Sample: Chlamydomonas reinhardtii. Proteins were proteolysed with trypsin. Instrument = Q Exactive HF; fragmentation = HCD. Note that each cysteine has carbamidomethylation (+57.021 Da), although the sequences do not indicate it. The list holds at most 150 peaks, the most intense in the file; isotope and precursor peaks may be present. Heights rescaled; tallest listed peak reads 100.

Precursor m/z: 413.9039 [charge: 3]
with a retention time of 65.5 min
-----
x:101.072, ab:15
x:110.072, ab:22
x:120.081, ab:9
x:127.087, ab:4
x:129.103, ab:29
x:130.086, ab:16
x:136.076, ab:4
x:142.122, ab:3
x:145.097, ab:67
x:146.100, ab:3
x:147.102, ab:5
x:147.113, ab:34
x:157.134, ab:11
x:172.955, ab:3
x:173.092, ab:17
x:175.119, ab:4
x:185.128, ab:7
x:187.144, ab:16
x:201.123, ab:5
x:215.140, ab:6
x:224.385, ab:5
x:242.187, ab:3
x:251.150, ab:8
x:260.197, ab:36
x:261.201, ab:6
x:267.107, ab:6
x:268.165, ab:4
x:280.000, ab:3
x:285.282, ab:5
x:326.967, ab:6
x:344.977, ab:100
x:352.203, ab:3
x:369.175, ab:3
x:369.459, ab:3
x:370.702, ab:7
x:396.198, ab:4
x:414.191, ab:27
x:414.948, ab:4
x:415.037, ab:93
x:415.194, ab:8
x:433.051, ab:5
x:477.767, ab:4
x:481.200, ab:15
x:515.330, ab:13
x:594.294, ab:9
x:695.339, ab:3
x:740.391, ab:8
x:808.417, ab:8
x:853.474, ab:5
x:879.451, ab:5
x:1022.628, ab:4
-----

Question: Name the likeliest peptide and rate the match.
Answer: TALTLHEVDIK
Posterior probability: 99%
Could also be: none in contention

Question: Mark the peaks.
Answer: 110.072 imm. H, 129.103 y1-H2O, 130.086 y1-NH3, 145.097 a2, 146.100 a2 isotope, 147.113 y1, 173.092 b2, 242.187 y2-H2O, 260.197 y2, 261.201 y2 isotope, 268.165 b3-H2O, 370.702 y6^2+, 477.767 y8^2+, 740.391 y6, 853.474 y7

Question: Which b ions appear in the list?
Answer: b2.

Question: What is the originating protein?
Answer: Uncharacterized protein (CHLRE_01g029350v5, A0A2K3E6N2), residues 134 to 144.

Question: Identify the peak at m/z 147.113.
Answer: Identity of m/z 147.113: y1 - the last residue (K), charge 1+.

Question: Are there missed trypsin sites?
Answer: The peptide contains none.